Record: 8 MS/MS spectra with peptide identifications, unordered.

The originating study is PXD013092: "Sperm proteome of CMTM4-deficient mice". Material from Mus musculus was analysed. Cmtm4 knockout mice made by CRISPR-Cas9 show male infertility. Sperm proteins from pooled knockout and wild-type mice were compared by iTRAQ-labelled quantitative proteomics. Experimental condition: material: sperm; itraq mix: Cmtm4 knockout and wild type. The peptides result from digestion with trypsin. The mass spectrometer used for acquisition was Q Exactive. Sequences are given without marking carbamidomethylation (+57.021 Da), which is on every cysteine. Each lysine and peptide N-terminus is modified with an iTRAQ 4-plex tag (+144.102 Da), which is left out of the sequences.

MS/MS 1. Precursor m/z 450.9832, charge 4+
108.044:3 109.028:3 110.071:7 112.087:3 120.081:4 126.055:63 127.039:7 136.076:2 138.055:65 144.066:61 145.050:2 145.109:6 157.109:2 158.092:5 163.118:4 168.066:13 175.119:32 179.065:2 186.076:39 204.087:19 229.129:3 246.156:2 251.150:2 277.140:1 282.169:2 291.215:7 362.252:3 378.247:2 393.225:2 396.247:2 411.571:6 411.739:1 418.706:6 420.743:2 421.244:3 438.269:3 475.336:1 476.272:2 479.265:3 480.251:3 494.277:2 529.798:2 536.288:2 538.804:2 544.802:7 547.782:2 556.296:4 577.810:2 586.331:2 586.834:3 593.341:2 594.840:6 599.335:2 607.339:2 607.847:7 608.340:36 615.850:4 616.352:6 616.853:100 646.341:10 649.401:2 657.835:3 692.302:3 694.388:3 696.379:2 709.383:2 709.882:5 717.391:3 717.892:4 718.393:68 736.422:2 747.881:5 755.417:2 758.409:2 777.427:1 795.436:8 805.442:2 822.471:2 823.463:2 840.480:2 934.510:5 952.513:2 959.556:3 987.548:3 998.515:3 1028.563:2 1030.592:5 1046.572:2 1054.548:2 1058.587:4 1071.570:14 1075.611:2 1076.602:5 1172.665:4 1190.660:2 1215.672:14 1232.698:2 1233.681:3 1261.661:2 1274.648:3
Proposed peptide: HRTTLSFAR plus O-linked sugar of composition HexNAc2Hex1 (+568.212 Da), site not determined
Est. probability: 0.90
Other candidates: n/a
Peak annotations: Y0^2+ = 616.853, Y1^2+ = 718.393, oxonium HexNAc fragment = 138.055, oxonium HexNAc fragment = 144.066, oxonium HexNAc-H2O = 186.076, y1 = 175.119, oxonium HexNAc = 204.087, oxonium HexNAc-2H2O = 168.066, y7 = 795.436, immonium H = 110.071, tag ion = 145.109, Y0^3+ = 411.571, y8-17 = 934.510, a8 = 1030.592, y1-17 = 158.092, immonium F = 120.081, b8 = 1058.587, a7 = 959.556, b2 = 438.269, b2-17 = 421.244, Y1^3+ = 479.265, y6 = 694.388, b7 = 987.548, y2-17 = 229.129, immonium R-17 = 112.087, b7^2+ = 494.277, y5 = 593.341, b1 = 282.169, y2 = 246.156, b6^2+ = 420.743, Y0 = 1232.698, y8^2+ = 476.272, y1-18 = 157.109, b8^2+ = 529.798, b6-18 = 822.471, b5-17 = 736.422, y3 = 393.225, b6 = 840.480, y7-18 = 777.427, b6-18^2+ = 411.739

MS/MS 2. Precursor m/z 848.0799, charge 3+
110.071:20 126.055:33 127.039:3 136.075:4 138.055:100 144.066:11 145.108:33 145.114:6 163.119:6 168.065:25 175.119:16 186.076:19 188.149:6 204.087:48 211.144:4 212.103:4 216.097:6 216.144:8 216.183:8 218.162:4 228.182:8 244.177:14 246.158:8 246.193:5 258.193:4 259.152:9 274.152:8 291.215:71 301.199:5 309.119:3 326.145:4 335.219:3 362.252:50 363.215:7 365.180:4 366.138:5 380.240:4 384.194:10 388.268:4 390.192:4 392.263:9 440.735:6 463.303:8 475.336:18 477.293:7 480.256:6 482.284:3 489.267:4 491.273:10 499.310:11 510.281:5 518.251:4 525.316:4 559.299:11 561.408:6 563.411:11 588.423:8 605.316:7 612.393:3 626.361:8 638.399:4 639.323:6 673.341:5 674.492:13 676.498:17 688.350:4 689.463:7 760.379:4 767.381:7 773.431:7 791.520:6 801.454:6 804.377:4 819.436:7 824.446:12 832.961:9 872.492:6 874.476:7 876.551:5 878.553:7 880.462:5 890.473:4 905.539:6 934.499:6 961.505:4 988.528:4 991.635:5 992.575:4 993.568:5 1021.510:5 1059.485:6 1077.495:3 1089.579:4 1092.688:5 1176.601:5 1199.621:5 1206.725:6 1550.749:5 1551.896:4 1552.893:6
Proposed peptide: VWENSSETLIAK with an N-glycan of about 876 Da, composition not settled, taking the precursor as the M+1 isotope peak
Est. probability: 0.90
Other candidates: n/a
Peak annotations: oxonium HexNAc fragment = 138.055, y1 = 291.215, y2 = 362.252, oxonium HexNAc = 204.087, tag ion = 145.108, oxonium HexNAc-2H2O = 168.065, oxonium HexNAc-H2O = 186.076, y3 = 475.336, b1 = 244.177, oxonium HexNAc fragment = 144.066, b3 = 559.299, Y0^2+ = 832.961, y4 = 588.423, a1 = 216.183, y5 = 689.463, y7 = 905.539, b8-18 = 1059.485, Y1^2+ = 934.499, b4 = 673.341, oxonium HexHexNAc = 366.138, b5 = 760.379, y8 = 992.575, b8 = 1077.495

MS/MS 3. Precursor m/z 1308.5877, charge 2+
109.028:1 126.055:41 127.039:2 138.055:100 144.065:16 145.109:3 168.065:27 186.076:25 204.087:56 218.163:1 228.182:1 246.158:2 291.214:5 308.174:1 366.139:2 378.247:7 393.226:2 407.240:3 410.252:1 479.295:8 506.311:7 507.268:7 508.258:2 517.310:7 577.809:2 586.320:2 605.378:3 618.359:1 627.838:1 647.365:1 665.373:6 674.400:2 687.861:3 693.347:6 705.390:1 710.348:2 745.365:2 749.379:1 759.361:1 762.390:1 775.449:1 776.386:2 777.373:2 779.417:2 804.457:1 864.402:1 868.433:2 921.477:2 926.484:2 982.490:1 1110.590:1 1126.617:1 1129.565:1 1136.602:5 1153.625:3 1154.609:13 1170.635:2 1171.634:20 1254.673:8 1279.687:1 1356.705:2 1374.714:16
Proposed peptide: TFNWTSK plus an N-glycan near 1445 Da; its composition is open
Est. probability: 0.90
Other candidates: n/a
Peak annotations: oxonium HexNAc fragment = 138.055, oxonium HexNAc = 204.087, oxonium HexNAc-2H2O = 168.065, oxonium HexNAc-H2O = 186.076, Y0 = 1171.634, oxonium HexNAc fragment = 144.065, Y1 = 1374.714, y3 = 479.295, b3 = 507.268, y2 = 378.247, y4 = 665.373, b4 = 693.347, y1 = 291.214, Y1^2+ = 687.861, tag ion = 145.109, y5 = 779.417, b5-18 = 776.386, b5-17 = 777.373, y6 = 926.484, b2 = 393.226, oxonium HexHexNAc = 366.139, b1 = 246.158, Y0^2+ = 586.320, a1 = 218.163, b6-17 = 864.402, y5-17 = 762.390, y4-18 = 647.365

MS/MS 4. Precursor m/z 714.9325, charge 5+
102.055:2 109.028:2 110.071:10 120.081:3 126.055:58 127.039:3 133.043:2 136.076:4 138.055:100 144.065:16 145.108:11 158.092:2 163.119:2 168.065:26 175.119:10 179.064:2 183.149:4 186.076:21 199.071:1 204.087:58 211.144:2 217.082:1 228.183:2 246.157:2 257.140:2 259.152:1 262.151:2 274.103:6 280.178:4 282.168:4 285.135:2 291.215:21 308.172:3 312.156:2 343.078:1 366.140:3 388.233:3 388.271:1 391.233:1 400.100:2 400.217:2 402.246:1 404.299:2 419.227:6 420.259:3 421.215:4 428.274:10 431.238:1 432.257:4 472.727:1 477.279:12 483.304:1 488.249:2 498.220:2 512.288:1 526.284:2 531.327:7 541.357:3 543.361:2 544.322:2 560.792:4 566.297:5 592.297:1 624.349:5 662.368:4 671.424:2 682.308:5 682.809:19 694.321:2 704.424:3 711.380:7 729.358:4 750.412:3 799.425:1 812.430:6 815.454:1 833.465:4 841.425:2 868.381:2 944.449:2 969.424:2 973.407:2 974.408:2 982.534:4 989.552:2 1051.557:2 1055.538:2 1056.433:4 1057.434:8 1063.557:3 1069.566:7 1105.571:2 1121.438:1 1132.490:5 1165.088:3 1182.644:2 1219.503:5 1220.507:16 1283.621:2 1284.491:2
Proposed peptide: HHFYTNISGLTSFGEK plus an N-glycan near 1445 Da; its composition is open
Est. probability: 0.90
Other candidates: n/a
Peak annotations: oxonium HexNAc fragment = 138.055, oxonium HexNAc = 204.087, oxonium HexNAc-2H2O = 168.065, oxonium HexNAc-H2O = 186.076, y1 = 291.215, oxonium HexNAc fragment = 144.065, y3 = 477.279, tag ion = 145.108, immonium H = 110.071, y9 = 1069.566, y5 = 711.380, y6 = 812.430, b2 = 419.227, y4 = 624.349, b3 = 566.297, immonium Y = 136.076, y8 = 982.534, b4 = 729.358, b1 = 282.168, immonium F = 120.081, Y0^2+ = 1063.557, Y1^2+ = 1165.088, y2 = 420.259, oxonium HexHexNAc = 366.140, internal-HF = 285.135, y9-18^2+ = 526.284, b6 = 944.449, y9-18 = 1051.557, immonium E = 102.055, y10 = 1182.644, internal-HF-28 = 257.140, b6^2+ = 472.727, b9-18^2+ = 592.297, a2 = 391.233, y2-18 = 402.246

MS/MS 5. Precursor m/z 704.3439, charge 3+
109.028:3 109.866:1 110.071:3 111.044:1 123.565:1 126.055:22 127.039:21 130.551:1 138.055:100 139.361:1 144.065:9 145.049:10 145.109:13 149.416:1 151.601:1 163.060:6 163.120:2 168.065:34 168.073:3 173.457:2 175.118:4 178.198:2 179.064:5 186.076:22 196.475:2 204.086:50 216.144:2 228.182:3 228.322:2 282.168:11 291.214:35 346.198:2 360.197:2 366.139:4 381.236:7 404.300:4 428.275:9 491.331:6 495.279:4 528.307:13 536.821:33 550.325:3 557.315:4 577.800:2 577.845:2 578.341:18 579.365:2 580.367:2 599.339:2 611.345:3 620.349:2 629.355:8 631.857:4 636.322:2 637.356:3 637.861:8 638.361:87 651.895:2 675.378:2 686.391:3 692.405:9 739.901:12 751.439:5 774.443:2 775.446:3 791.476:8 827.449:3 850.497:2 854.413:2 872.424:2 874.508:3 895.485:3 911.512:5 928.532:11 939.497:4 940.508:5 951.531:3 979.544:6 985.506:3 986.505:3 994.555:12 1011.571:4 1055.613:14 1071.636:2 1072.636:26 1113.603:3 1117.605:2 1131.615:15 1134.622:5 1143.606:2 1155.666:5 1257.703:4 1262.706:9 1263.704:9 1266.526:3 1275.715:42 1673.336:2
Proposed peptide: HVNSSLK carrying about 1038 Da of N-glycan of unsettled composition
Est. probability: 0.90
Other candidates: n/a
Peak annotations: oxonium HexNAc fragment = 138.055, Y1^2+ = 638.361, oxonium HexNAc = 204.086, Y1 = 1275.715, y1 = 291.214, oxonium HexNAc-2H2O = 168.065, Y0^2+ = 536.821, Y0 = 1072.636, oxonium HexNAc-H2O = 186.076, tag ion = 145.109, Y2^2+ = 739.901, b1 = 282.168, y5 = 692.405, oxonium HexNAc fragment = 144.065, y6 = 791.476, b2 = 381.236, y3 = 491.331, b3 = 495.279, y2 = 404.300, oxonium HexHexNAc = 366.139, immonium H = 110.071, y5-17 = 675.378, y6-17 = 774.443

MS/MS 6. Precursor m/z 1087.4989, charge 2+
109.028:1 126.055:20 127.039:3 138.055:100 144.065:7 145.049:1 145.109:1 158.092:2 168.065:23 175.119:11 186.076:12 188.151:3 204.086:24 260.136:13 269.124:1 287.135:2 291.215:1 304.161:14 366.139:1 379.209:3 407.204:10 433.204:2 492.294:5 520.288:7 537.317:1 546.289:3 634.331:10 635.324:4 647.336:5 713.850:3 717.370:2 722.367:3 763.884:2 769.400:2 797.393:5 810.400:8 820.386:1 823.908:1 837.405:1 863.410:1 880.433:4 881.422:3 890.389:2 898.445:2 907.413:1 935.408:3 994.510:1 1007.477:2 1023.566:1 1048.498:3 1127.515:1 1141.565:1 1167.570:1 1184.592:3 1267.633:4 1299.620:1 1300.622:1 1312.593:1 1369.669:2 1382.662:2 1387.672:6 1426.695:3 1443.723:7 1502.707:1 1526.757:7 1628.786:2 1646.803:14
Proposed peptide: DFLN(HexNAc2Hex2)YTLEER
Est. probability: 0.90
Other candidates: n/a
Chemical formula: C90[13C]3H144N17[15N]O41 | Calculated mass: 2172.9807 Da | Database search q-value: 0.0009 | From protein: Solute carrier family 2, facilitated glucose transporter member 3 (Slc2a3, P32037) | Protein's organism: Mus musculus | Stretches of unproven order: none
Peak annotations: oxonium HexNAc fragment = 138.055, oxonium HexNAc = 204.086, oxonium HexNAc-2H2O = 168.065, Y1 = 1646.803, y2 = 304.161, b1 = 260.136, oxonium HexNAc-H2O = 186.076, y1 = 175.119, b2 = 407.204, b4 = 634.331, y6 = 810.400, oxonium HexNAc fragment = 144.065, b3 = 520.288, Y0 = 1443.723, y5 = 647.336, b5 = 797.393, a3 = 492.294, b6-18 = 880.433, Y0^2+ = 722.367, y4 = 546.289, y9 = 1184.592, a2 = 379.209, b6-17 = 881.422, b6 = 898.445, y2-17 = 287.135, a5 = 769.400, y1-17 = 158.092, y3 = 433.204, y7-17 = 907.413, Y1^2+ = 823.908, oxonium HexHexNAc = 366.139, y9-17 = 1167.570, tag ion = 145.109

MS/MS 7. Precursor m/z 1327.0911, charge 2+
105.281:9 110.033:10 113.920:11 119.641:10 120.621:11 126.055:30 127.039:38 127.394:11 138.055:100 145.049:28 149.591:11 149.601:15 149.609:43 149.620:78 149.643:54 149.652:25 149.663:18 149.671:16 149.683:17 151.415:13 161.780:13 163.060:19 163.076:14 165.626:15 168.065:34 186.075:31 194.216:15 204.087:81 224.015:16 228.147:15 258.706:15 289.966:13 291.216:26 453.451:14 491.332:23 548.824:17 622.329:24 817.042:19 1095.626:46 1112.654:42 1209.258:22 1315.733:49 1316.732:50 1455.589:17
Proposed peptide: YSN(HexNAc2Hex7)LSLK
Est. probability: 0.90
Other candidates: n/a
Chemical formula: C103[13C]6H181N13[15N]2O59 | Calculated mass: 2652.1766 Da | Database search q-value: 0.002 | From protein: Embigin (Emb, P21995) | Protein's organism: Mus musculus | Stretches of unproven order: Y1-L4, S5-L6
Peak annotations: oxonium HexNAc fragment = 138.055, oxonium HexNAc = 204.087, Y1 isotope = 1316.732, Y1 = 1315.733, Y0 = 1112.654, oxonium HexNAc-2H2O = 168.065, oxonium HexNAc-H2O = 186.075, y1 = 291.216, b4 = 622.329, y3 = 491.332

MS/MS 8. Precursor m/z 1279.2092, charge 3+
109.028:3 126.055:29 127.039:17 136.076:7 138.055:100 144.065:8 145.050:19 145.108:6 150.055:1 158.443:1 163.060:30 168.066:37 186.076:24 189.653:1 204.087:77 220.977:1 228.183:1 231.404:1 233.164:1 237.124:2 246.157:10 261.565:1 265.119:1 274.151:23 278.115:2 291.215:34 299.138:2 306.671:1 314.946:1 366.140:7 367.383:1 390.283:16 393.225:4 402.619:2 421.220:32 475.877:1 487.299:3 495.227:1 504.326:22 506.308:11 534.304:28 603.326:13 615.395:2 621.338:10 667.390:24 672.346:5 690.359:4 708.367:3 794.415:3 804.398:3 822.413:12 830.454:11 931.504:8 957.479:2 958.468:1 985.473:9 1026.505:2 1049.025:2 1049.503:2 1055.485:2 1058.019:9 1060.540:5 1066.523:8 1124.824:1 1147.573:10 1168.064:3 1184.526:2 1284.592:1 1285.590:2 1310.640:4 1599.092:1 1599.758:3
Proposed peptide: EFLSSN(HexNAc2Hex8)YSETYYNVK via the M+1 peak
Est. probability: 0.90
Other candidates: n/a
Chemical formula: C156[13C]6H248N22[15N]2O81 | Calculated mass: 3833.6167 Da | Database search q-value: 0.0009 | From protein: Disintegrin and metalloproteinase domain-containing protein 7 (Adam7, O35227) | Protein's organism: Mus musculus | Stretches of unproven order: none
Peak annotations: oxonium HexNAc fragment = 138.055, oxonium HexNAc = 204.087, oxonium HexNAc-2H2O = 168.066, y1 = 291.215, b2 = 421.220, b3 = 534.304, y4 = 667.390, oxonium HexNAc-H2O = 186.076, b1 = 274.151, y3 = 504.326, y2 = 390.283, b4-18 = 603.326, b6 = 822.413, a3 = 506.308, y5 = 830.454, b4 = 621.338, y8 = 1147.573, a1 = 246.157, b7 = 985.473, oxonium HexNAc fragment = 144.065, y6 = 931.504, Y0^2+ = 1066.523, immonium Y = 136.076, oxonium HexHexNAc = 366.140, tag ion = 145.108, y7 = 1060.540, a2 = 393.225, y9 = 1310.640, b5-18 = 690.359, Y1^2+ = 1168.064, y3-17 = 487.299, a6 = 794.415, b5 = 708.367, b6-18 = 804.398, b10-18 isotope = 1285.590, internal-NY = 278.115, a7 = 957.479, b9-17 = 1184.526, internal-TY-28 = 237.124, b8-17 = 1055.485, b10-18 = 1284.592, internal-TY = 265.119